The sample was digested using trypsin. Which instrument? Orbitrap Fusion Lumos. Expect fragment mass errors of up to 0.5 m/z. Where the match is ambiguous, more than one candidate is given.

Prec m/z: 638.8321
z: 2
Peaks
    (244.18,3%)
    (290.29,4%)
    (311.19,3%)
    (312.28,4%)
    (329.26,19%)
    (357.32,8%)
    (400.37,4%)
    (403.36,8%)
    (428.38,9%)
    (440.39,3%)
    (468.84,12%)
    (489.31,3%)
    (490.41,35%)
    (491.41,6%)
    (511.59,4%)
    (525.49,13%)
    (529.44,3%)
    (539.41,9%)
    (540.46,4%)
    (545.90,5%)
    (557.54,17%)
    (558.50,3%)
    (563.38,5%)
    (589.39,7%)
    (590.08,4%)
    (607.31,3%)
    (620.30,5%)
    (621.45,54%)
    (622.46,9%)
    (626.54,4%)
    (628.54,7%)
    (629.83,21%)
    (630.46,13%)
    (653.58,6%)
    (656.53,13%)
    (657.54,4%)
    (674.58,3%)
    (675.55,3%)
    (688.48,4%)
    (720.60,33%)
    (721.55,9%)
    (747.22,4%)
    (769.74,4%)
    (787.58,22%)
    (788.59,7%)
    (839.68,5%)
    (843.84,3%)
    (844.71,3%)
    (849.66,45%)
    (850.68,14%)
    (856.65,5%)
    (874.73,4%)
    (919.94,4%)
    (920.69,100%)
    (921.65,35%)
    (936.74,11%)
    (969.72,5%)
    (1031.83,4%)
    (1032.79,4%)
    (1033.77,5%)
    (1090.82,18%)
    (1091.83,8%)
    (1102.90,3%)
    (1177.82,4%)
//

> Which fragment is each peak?
290.29 (y2 +DR); 403.36 (y3 +I); 490.41 (y4 +S); 621.45 (y5 +M); 720.60 (y6 +V); 849.66 (y7 +E); 920.69 (y8 +A); 1033.77 (y9 +I); 1090.82 (y10 +G); 545.90 (y10^2+); 1177.82 (y11 +S); 244.18 (b3 +VSG); 357.32 (b4 +I); 428.38 (b5 +A); 557.54 (b6 +E); 656.53 (b7 +V); 787.58 (b8 +M); 874.73 (b9 +S); 539.41 (b6-H2O); 856.65 (b9-H2O); 969.72 (b10-H2O); 400.37 (a5); 529.44 (a6); 628.54 (a7); 629.83 (precursor-H2O^2+); 491.41 (y4 isotope); 540.46 (b6-H2O isotope); 558.50 (b6 isotope); 622.46 (y5 isotope); 657.54 (b7 isotope); 721.55 (y6 isotope); 788.59 (b8 isotope); 850.68 (y7 isotope); 921.65 (y8 isotope); 1091.83 (y10 isotope)

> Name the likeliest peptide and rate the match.
#1 VSGIAEVMSIDR 0.99